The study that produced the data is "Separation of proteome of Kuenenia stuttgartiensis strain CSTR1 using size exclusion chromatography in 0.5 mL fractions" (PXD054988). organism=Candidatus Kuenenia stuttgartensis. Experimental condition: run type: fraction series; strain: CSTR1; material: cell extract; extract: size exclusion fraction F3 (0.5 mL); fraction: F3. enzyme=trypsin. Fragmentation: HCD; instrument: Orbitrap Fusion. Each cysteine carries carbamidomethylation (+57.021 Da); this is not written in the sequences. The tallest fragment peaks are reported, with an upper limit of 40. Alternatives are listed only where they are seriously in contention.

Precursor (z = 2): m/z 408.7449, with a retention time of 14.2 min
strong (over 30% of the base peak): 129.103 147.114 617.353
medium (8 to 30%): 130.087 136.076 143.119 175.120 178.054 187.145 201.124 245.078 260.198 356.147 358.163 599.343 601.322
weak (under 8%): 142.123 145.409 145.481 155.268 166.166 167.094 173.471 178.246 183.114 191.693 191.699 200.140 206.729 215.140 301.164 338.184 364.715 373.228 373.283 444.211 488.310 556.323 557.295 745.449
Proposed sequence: AKEDLIK (99%)
Monoisotopic mass: 815.4753 Da; Matched intensity: 59%; Backbone bonds with an ion: 6 of 6
Marked peaks: 147.114 y1 +K; 260.198 y2 +I; 373.283 y3 +L; 488.310 y4 +D; 617.353 y5 +E; 745.449 y6 +K; 373.228 y6^2; 200.140 b2 +AK; 444.211 b4 +ED; 557.295 b5 +L; 129.103 y1-H2O; 130.087 y1-NH3; 599.343 y5-H2O; 364.715 y6-NH3^2; 183.114 b2-NH3; 358.163 EDL internal